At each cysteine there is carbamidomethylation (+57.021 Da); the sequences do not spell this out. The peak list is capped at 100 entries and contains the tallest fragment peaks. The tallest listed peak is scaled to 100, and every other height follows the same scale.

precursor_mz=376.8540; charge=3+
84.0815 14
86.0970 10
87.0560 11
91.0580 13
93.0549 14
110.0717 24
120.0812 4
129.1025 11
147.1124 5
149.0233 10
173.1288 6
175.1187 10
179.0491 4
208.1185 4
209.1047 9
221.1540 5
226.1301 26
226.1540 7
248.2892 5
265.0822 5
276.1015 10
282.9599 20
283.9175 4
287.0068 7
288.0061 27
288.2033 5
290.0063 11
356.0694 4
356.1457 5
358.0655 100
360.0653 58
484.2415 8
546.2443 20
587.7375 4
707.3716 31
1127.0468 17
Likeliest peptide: KPEEVNRPC
ID confidence: 0.90
Other possibilities: none in contention
Elemental formula: C46H77N15O16S
Theoretical neutral mass: 1127.5393 Da
Intensity explained: 14%
Bond coverage: 5 of 8
Order not shown by the fragments: K1-P2, N6-R7
Peak annotations:
179.0491,y1
276.1015,y2
546.2443,y4
226.1540,b2
484.2415,b4
84.0815,K-NH3 immonium
87.0560,N immonium

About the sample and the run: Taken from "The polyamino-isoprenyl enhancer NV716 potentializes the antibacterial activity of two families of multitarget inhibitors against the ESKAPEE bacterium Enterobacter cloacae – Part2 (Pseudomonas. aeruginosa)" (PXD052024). Organism of origin: Pseudomonas aeruginosa BWHPSA046. Experimental condition: strain: PAO1; material: total cell lysate; extract: streptavidin enrichment of desthiobiotin-clicked proteins. Proteins were digested with trypsin. Acquisition was done on Q Exactive Plus. The software merged each recognised isotope cluster into one peak at charge 1.